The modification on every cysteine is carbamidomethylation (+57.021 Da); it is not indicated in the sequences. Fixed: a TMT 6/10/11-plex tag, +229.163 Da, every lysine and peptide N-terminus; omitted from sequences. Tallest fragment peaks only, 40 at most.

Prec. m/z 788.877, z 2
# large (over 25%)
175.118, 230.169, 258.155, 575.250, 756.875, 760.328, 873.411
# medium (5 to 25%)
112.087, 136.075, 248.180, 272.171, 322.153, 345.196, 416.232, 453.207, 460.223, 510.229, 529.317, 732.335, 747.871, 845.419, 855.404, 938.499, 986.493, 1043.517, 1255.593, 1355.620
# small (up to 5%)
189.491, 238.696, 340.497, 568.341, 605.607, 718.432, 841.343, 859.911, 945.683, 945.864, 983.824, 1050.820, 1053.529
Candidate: DDDGQLLGPDM(+15.99)R
Confidence: very strong, 99%
Modifications: oxidation on M11; Formula: C61[13C]4H106N17[15N]O25S; Calculated mass: 1575.7402 Da; Share of listed intensity explained: 81%; Cleavages seen: 9 of 11; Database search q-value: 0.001; Protein match: Ion transport domain-containing protein (CHLRE_10g434600v5, A0A2K3DA34); Location: 1177-1188; Protein's organism: Chlamydomonas reinhardtii; Precursor neutral mass: 1575.739 Da; Residues whose order the peaks leave open: G4-Q5, P9-D10
Peak annotations: [(112.087, "Imm-R-NH3"), (175.118, "y1"), (230.169, "whole tag"), (258.155, "y2-CH4SO"), (322.153, "y2"), (345.196, "b1"), (460.223, "b2"), (575.250, "b3"), (732.335, "a5"), (756.875, "prec-CH4SO²⁺"), (760.328, "b5"), (845.419, "a6"), (855.404, "b6-H2O"), (873.411, "b6"), (938.499, "y9-CH4SO"), (986.493, "b7"), (1043.517, "b8"), (1053.529, "y10-CH4SO"), (1255.593, "b10")]

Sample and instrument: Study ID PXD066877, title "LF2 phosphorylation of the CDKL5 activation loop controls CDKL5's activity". The origin of the sample is Chlamydomonas reinhardtii. Peptides were generated by digestion with trypsin. Method used for fragmentation: HCD.